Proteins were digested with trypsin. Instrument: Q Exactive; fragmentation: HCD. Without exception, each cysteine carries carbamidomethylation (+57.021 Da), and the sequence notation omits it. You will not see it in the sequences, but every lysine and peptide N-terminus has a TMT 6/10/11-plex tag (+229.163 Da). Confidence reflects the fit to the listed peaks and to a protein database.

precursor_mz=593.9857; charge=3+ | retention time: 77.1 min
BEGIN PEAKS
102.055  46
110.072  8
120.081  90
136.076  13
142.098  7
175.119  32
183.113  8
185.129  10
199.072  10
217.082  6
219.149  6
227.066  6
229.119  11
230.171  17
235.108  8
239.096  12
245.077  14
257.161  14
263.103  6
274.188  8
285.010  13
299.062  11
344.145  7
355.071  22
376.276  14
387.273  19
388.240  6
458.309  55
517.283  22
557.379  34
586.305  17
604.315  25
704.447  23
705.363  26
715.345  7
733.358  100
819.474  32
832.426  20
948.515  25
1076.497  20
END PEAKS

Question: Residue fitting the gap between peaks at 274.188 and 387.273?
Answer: The peaks are 113.085 apart, matching leucine or isoleucine (L/I) with residue mass 113.084.

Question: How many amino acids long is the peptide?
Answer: It has 14 residues.

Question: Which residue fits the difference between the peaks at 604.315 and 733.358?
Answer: Subtraction gives 129.043, which matches the residue mass of glutamate (E) (129.043).

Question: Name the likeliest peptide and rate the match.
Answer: GTESEVEDFVAIVR
Posterior probability: 99%

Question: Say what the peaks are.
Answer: 102.055 -> imm E, 120.081 -> imm F, 175.119 -> y1, 185.129 -> internal-AI, 199.072 -> internal-ES-H2O, 217.082 -> internal-ES, 227.066 -> internal-ED-H2O, 229.119 -> internal-EV, 230.171 -> whole tag, 235.108 -> internal-DF-CO, 245.077 -> internal-ED, 257.161 -> y2-NH3, 263.103 -> internal-DF, 274.188 -> y2, 344.145 -> internal-VED, 387.273 -> y3, 388.240 -> b2, 458.309 -> y4, 517.283 -> b3, 557.379 -> y5, 586.305 -> b4-H2O, 604.315 -> b4, 704.447 -> y6, 705.363 -> a5, 715.345 -> b5-H2O, 733.358 -> b5, 819.474 -> y7, 832.426 -> b6, 948.515 -> y8, 1076.497 -> b8

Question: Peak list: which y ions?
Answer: y1, y2, y3, y4, y5, y6, y7 and y8.